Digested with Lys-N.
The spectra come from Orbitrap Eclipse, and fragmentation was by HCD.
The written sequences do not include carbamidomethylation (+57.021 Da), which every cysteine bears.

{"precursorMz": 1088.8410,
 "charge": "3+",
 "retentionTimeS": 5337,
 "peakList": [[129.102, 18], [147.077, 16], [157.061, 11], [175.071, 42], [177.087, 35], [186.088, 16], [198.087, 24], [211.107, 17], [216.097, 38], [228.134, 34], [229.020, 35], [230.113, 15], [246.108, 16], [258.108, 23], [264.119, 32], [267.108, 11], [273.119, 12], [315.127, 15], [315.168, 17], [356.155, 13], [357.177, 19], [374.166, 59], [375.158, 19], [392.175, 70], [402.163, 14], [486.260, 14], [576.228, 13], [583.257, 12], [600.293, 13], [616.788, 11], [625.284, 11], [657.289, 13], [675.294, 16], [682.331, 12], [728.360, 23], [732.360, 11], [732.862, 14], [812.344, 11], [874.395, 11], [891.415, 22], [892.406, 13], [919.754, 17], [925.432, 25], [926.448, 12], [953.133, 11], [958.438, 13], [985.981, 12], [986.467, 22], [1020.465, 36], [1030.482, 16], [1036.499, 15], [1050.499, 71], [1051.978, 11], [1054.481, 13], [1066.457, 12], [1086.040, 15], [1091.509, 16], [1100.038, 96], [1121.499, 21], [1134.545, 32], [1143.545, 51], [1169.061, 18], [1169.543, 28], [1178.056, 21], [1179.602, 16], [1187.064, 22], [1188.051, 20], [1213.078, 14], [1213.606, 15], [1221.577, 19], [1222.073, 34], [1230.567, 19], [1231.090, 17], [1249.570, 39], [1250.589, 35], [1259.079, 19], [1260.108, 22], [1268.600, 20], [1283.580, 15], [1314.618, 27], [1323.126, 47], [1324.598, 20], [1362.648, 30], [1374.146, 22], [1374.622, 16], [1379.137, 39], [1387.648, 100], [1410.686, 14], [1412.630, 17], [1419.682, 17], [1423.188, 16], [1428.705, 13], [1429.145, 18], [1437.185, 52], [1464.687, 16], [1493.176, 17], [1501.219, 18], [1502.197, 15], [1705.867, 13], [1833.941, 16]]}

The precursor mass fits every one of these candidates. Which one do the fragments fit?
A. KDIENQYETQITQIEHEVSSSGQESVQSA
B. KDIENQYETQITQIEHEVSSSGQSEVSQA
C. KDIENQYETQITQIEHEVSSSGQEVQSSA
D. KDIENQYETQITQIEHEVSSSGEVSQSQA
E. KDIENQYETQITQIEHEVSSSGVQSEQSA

It's C: KDIENQYETQITQIEHEVSSSGQEVQSSA. Ion types: b and y; matched: 22 for A, 20 for B, 26 for C, 19 for D and 20 for E.

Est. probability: 99%
Annotated peaks: 147.077 is internal-SS-CO, 157.061 is internal-SS-H2O, 175.071 is internal-SS, 177.087 is y2, 186.088 is internal-GQ, 198.087 is internal-QS-H2O, 216.097 is internal-QS, 228.134 is internal-VQ, 230.113 is internal-TQ, 246.108 is y3-H2O, 258.108 is internal-QE, 264.119 is y3, 267.108 is internal-EH, 273.119 is internal-SGQ, 315.168 is internal-VQS, 357.177 is internal-IEN, 374.166 is y4-H2O, 375.158 is y4-NH3, 392.175 is y4, 402.163 is internal-SGQE, 486.260 is b4, 600.293 is b5, 625.284 is b10²⁺, 728.360 is b6, 732.360 is b12²⁺, 732.862 is b12²⁺ M+1, 874.395 is b7-NH3, 891.415 is b7, 892.406 is y9, 985.981 is b16²⁺, 1020.465 is b8, 1050.499 is b17²⁺, 1066.457 is y11, 1091.509 is b18-NH3²⁺, 1100.038 is b18²⁺, 1121.499 is b9, 1134.545 is b19-H2O²⁺, 1143.545 is b19²⁺, 1178.056 is b20-H2O²⁺, 1187.064 is b20²⁺, 1221.577 is b21-H2O²⁺, 1222.073 is b21-NH3²⁺, 1230.567 is b21²⁺, 1249.570 is b10, 1250.589 is b22-NH3²⁺, 1259.079 is b22²⁺, 1314.618 is b23-NH3²⁺, 1323.126 is b23²⁺, 1324.598 is y24-NH3²⁺, 1362.648 is b11, 1379.137 is b24-NH3²⁺, 1387.648 is b24²⁺, 1437.185 is b25²⁺, 1501.219 is b26²⁺, 1502.197 is y27-H2O²⁺